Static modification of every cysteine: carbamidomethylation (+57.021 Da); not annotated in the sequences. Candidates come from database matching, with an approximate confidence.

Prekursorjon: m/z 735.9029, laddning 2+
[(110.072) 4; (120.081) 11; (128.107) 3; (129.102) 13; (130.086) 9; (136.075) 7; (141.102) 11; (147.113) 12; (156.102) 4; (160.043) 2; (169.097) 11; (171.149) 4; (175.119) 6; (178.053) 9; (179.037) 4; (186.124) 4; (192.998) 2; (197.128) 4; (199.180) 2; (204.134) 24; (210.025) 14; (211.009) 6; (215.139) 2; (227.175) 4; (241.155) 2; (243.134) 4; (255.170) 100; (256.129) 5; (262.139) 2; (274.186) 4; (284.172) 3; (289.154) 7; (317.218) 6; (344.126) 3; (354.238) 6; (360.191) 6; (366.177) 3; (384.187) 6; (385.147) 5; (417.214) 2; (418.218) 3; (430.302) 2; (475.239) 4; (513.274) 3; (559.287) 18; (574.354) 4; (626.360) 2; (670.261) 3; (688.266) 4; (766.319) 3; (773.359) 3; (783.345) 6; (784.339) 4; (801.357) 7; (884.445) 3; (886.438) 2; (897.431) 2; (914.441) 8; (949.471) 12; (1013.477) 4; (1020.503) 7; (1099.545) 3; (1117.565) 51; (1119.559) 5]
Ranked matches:
- (ac)-LVVPASQCGSLIGK (firm)
Modified residues: acetylation on the N-terminus
Assignments: 147.113: y_1 | 204.134: y_2 | 317.218: y_3 | 430.302: y_4 | 574.354: y_6 | 949.471: y_9 | 475.239: y_9²⁺ | 1020.503: y_10 | 1117.565: y_11 | 559.287: y_11²⁺ | 156.102: b_1 | 255.170: b_2 | 354.238: b_3 | 129.102: y_1-H2O | 130.086: y_1-NH3 | 186.124: y_2-H2O | 1099.545: y_11-H2O | 128.107: a_1 | 227.175: a_2 | 141.102: PA-CO internal | 169.097: PA internal | 197.128: VP internal | 256.129: PAS internal | 384.187: PASQ internal

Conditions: Species: Homo sapiens. Recorded for this sample: run type: fraction series; material: post-mortem brain tissue; clinical group: dementia; fraction: ERLIC fraction 05. The protease here was trypsin. The peptide ions were fragmented by HCD.